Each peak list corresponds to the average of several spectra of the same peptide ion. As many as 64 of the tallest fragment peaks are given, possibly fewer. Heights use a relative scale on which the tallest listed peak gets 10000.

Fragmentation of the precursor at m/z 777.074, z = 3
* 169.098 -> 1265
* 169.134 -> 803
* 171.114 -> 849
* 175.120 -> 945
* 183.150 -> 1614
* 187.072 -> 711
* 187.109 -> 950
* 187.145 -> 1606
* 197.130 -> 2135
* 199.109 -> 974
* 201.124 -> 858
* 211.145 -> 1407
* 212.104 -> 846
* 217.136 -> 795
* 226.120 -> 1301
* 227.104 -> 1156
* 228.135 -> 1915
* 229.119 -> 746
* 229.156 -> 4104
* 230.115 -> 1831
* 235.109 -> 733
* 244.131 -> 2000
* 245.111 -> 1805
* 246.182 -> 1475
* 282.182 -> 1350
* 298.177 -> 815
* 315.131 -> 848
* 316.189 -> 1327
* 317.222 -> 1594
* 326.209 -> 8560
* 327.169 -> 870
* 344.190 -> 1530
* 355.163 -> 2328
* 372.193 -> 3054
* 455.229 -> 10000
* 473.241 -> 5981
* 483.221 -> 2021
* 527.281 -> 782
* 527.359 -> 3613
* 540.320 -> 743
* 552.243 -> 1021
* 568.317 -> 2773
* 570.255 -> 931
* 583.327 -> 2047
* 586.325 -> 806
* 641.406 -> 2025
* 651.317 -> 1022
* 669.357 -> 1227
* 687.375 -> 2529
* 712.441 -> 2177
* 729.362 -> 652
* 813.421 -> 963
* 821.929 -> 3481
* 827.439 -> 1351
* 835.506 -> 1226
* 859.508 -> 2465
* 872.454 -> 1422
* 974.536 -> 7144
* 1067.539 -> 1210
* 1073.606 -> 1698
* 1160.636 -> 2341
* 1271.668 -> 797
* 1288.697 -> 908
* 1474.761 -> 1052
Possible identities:
* Q[-17.0265]FLTLTPAGEQSVDFANPLAVK (confidence 99%)
Formula: C107H165N25O33 | Protein match: Ribosomal RNA large subunit methyltransferase F (rlmF, P75782) | Organism: Escherichia coli
Fragment assignments:
169.098,int PA
171.114,int AV
183.150,int PL-CO
187.072,int GE
187.109,int SV
199.109,int TP
211.145,int PL
212.104,int NP
226.120,int PAG
229.156,y2-NH3
246.182,y2
282.182,int PLA
298.177,int TLT-H2O
315.131,int GEQ
316.189,int TLT
317.222,y3
327.169,int TPAG
355.163,b3-NH3
372.193,b3
455.229,b4-H2O
473.241,b4
483.221,int PAGEQ
527.359,y5
568.317,b5-H2O
570.255,int PAGEQS
586.325,b5
641.406,y6
687.375,b6
712.441,y7
813.421,y16-NH3 2+
821.929,y16 2+
859.508,y8
872.454,y17 2+
974.536,y9
1073.606,y10
1160.636,y11
1271.668,y12-NH3
1288.697,y12
1474.761,y14

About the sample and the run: Sampled organism(s): Escherichia coli. Precursor fragmentation: HCD.